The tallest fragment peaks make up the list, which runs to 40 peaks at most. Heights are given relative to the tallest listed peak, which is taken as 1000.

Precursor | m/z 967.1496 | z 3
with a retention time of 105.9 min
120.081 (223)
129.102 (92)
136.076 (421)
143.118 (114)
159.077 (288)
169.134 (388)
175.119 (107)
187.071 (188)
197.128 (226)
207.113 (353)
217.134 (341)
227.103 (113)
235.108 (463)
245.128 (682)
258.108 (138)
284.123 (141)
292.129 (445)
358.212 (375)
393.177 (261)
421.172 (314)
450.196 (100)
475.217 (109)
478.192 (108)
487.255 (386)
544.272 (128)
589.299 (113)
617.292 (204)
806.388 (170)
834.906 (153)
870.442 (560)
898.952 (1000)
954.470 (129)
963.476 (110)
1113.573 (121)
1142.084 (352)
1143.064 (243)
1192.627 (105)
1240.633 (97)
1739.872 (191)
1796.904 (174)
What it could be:
1. YAGEPVPFIE[Carbamidomethyl]PPESFEFYAQQLRK (15%)
2. YAGEPVPFIEPPESFE[Carbamidomethyl]FYAQQLRK (10%)
3. YAGEPVPFIEPPE[Carbamidomethyl]SFEFYAQQLRK (10%)
The peaks do not settle the modification site.
Neutral mass: 2898.427 Da
Peak labels (best match):
  1739.872 y14
  870.442 y14^2+
  963.476 y15^2+
  1142.084 y18^2+
  235.108 b2
  292.129 b3
  421.172 b4
  617.292 b6
  129.102 y1-H2O
  954.470 y15-H2O^2+
  207.113 a2
  393.177 a4
  589.299 a6
  258.108 internal-AGE
  284.123 internal-GEP
  358.212 internal-PFI
  120.081 imm(F)
  136.076 imm(Y)

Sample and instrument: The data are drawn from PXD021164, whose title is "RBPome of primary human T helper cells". The sample was sourced from Homo sapiens. The sample: material: CD4+ T helper cells (TH0 culture); treatment: UV crosslinking; extract: oligo-dT RNA interactome capture eluate, RNase treated. The digest was prepared with trypsin. These are HCD spectra acquired on Q Exactive HF.